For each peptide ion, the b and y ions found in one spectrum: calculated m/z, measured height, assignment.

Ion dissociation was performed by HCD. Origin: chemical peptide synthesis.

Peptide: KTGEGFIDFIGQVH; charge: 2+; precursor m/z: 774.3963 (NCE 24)
156.077,100% y1
230.150,7% b2
255.145,32% y2
383.204,3% y3
416.214,7% b4
440.225,27% y4
473.235,3% b5
498.245,2% b9++
553.309,9% y5
554.787,4% b10++
620.304,8% b6
647.327,6% b12++
696.862,6% b13++
700.378,19% y6
710.349,9% y13++
733.388,12% b7
815.405,16% y7
848.415,18% b8
928.489,9% y8
995.483,9% b9
1075.557,5% y9
1108.567,18% b10
1132.579,9% y10
1165.589,5% b11
1261.621,3% y11
1293.647,15% b12
1318.643,7% y12
1392.716,27% b13
1419.690,5% y13

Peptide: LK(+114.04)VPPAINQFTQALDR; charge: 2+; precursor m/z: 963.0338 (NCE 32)
175.119,5% y1
356.229,9% b2
455.298,24% b3
602.326,2% y5
687.362,9% y12++
703.373,3% y6
735.889,100% y13++
785.423,2% y14++
850.442,3% y7
978.500,4% y8
1092.543,10% y9
1205.627,4% y10
1276.664,3% y11
1373.717,13% y12
1470.770,68% y13
1569.838,12% y14

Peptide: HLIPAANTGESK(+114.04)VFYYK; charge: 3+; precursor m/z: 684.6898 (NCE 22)
147.113,15% y1
251.150,60% b2
310.176,23% y2
359.206,10% b7++
364.234,60% b3
409.730,14% b8++
473.239,18% y3
524.777,15% y7++
532.324,12% b5
603.361,12% b6
617.809,13% y9++
620.308,32% y4
667.347,20% b12++
668.333,27% y10++
716.881,8% b13++
717.404,32% b7
719.376,26% y5
725.354,11% y11++
790.415,20% b14++
844.918,100% y14++
871.947,19% b15++
901.460,81% y15++
953.478,13% b16++
958.002,16% y16++
961.514,9% y6
1004.516,20% b10
1048.546,18% y7
1091.548,9% b11
1177.589,10% y8
1234.610,25% y9

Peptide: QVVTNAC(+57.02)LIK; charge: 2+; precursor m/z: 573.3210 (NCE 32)
147.113,39% y1
228.134,38% b2
260.197,21% y2
327.203,9% b3
359.699,1% y6++
373.281,12% y3
410.223,7% y7++
459.758,2% y8++
533.312,20% y4
604.349,31% y5
613.330,2% b6
718.392,55% y6
819.439,100% y7
886.445,1% b8
918.508,99% y8
1017.576,6% y9

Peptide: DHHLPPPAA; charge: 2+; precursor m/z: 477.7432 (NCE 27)
161.092,2% y2
253.093,4% b2
258.145,29% y3
300.648,27% b5++
349.174,100% b6++
355.198,26% y4
390.152,11% b3
397.701,44% b7++
433.219,28% b8++
452.250,25% y5
503.236,29% b4
600.289,23% b5
697.342,15% b6
865.432,2% b8

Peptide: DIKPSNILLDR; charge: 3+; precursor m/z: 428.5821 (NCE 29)
175.119,29% y1
202.119,3% y3++
229.118,7% b2
258.661,3% y4++
290.146,14% y2
328.174,2% b6++
357.213,2% b3
403.230,100% y3
464.267,1% y8++
516.314,81% y4
528.314,10% y9++
541.298,5% b5
629.398,7% y5
655.341,46% b6
743.441,1% y6
768.425,17% b7
830.473,2% y7
927.526,3% y8

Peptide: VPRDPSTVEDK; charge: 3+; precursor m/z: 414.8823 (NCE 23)
147.113,2% y1
234.632,7% b4++
245.629,2% y4++
262.140,6% y2
283.158,1% b5++
296.153,3% y5++
326.674,7% b6++
377.198,2% b7++
388.195,5% y7++
391.182,5% y3
468.257,6% b4
490.251,10% y4
491.254,3% b9++
523.759,6% y9++
565.309,1% b5
572.286,100% y10++
591.298,14% y5
652.341,3% b6
678.330,2% y6
753.389,3% b7
775.383,4% y7

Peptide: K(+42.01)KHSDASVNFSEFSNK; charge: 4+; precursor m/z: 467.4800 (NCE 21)
248.132,6% y4++
261.156,5% y2
312.653,1% y5++
337.174,3% b9+++
348.188,11% y3
356.169,6% y6++
398.701,14% b7++
415.207,7% b11+++
429.703,5% y7++
448.235,23% b8++
495.256,42% y4
505.257,100% b9++
578.791,44% b10++
622.307,6% b11++
624.299,49% y5
686.828,5% b12++
711.331,33% y6
796.395,1% b7
858.399,7% y7
895.463,3% b8

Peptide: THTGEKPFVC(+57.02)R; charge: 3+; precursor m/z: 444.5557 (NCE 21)
239.114,84% b2
339.673,71% y5++
376.190,3% b7++
403.721,6% y6++
434.218,6% y3
496.753,16% y8++
526.226,6% b5
547.277,100% y9++
581.286,6% y4
654.321,6% b6
678.339,16% y5

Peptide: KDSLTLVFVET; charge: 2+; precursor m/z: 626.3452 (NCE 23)
120.066,39% y1
244.129,2% b2
249.108,58% y2
331.161,2% b3
348.177,17% y3
379.226,5% b7++
444.245,8% b4
452.761,35% b8++
495.245,38% y4
502.295,36% b9++
545.293,9% b5
566.816,20% b10++
594.313,8% y5
658.377,20% b6
707.397,3% y6
757.445,100% b7
808.445,1% y7
904.514,74% b8
1003.582,100% b9
1132.625,28% b10

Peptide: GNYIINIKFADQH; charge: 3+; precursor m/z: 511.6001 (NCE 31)
156.077,100% y1
172.072,29% b2
284.135,12% y2
335.135,15% b3
373.185,5% y6++
399.162,6% y3
429.727,6% y7++
470.199,10% y4
486.749,21% y8++
543.291,77% y9++
599.833,29% y10++
617.268,27% y5
681.364,17% y11++
689.362,7% b12++
745.363,23% y6
858.447,10% y7
972.490,14% y8
1085.574,6% y9

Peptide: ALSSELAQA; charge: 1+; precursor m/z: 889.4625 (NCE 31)
185.128,47% b2
218.114,27% y2
272.160,30% b3
289.151,13% y3
359.193,8% b4
402.235,6% y4
488.235,100% b5
531.277,10% y5
601.319,30% b6
672.356,19% b7
800.415,3% b8

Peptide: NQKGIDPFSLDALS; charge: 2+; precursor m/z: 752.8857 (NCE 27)
106.050,1% y1
219.134,17% y2
243.109,4% b2
290.171,2% y3
405.198,2% y4
494.248,13% b9++
550.790,6% b10++
608.304,100% b11++
643.822,62% b12++
656.336,33% b6
700.364,11% b13++
849.435,9% y8
900.457,15% b8
987.489,12% b9
1100.573,8% b10
1215.600,7% b11
1286.638,25% b12